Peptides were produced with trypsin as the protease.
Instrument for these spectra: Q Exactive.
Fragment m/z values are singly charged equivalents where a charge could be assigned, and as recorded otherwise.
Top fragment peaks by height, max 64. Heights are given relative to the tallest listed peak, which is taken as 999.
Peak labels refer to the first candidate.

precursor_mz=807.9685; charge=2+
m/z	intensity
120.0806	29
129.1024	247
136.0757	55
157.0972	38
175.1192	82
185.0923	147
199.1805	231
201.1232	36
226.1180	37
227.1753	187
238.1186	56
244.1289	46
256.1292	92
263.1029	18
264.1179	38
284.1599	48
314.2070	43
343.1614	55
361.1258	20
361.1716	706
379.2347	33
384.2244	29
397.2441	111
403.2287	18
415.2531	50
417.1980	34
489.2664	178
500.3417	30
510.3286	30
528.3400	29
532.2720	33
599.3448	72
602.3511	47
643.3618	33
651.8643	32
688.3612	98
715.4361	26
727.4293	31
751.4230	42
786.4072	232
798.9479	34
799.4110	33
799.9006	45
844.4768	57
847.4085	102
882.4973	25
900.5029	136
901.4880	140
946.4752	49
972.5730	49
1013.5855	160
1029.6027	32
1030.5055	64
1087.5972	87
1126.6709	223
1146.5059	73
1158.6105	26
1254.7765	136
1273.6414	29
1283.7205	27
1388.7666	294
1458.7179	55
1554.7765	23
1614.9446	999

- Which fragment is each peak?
  264.1179,y_3
361.1716,y_4
489.2664,y_5
602.3511,y_6
715.4361,y_7
844.4768,y_8
972.5730,y_9
1087.5972,y_10
1388.7666,y_13
751.4230,y_14++
227.1753,b_2
314.2070,b_3
415.2531,b_4
528.3400,b_5
643.3618,b_6
900.5029,b_8
1013.5855,b_9
1126.6709,b_10
1254.7765,b_11
343.1614,y_4-H2O
1283.7205,y_12-H2O
397.2441,b_4-H2O
510.3286,b_5-H2O
882.4973,b_8-H2O
199.1805,a_2
500.3417,a_5
157.0972,PS-CO internal
185.0923,PS internal
201.1232,LS internal
238.1186,PSA-H2O internal
244.1289,DK internal
256.1292,PSA internal
384.2244,KPSA internal
417.1980,STID internal

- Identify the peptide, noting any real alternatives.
  ILSTIDKELLKPSAS (firm, 99%)

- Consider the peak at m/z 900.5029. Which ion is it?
  m/z 900.5029 corresponds to b_8, i.e. the first 8 residues (ILSTIDKE), charge 1+.